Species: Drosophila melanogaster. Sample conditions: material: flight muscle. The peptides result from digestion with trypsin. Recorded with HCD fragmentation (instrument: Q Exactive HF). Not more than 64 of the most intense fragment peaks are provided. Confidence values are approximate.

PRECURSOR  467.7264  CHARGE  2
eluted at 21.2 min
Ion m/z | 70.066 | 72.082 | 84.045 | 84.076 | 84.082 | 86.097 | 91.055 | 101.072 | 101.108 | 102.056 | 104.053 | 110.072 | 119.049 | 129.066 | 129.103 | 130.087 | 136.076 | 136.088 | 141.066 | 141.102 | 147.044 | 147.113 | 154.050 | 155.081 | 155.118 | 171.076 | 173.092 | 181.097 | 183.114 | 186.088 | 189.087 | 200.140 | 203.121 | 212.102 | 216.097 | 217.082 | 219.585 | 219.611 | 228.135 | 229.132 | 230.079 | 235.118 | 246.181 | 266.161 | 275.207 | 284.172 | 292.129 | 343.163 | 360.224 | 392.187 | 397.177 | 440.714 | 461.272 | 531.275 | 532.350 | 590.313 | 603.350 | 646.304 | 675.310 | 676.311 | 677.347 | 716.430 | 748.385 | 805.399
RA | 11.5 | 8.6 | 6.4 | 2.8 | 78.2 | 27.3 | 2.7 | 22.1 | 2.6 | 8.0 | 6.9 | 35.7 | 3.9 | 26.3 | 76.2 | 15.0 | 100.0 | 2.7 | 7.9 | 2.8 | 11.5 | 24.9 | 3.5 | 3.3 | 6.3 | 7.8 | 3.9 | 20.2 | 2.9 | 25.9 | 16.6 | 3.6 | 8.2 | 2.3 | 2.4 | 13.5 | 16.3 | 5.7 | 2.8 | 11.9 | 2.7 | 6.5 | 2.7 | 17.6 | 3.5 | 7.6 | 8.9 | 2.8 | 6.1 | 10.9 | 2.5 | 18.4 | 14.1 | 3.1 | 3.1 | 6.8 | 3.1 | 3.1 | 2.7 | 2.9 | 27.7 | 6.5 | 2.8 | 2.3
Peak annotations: 84.045 [imm. E-H2O], 84.082 [imm. K-NH3], 101.108 [a1], 102.056 [imm. E], 104.053 [imm. M], 110.072 [imm. H], 129.103 [y1-H2O], 130.087 [y1-NH3], 147.113 [y1], 266.161 [y2-H2O], 284.172 [y2], 675.310 [y5]
Suggested sequence: KMDFEHK (prob. 90%)
Mods: none
Molecular formula: C41H63N11O12S
Calculated monoisotopic mass: 933.4378 Da
Precursor error: +0.4 ppm
Backbone bonds with an ion: 3 of 6
Measured neutral mass: 933.438 Da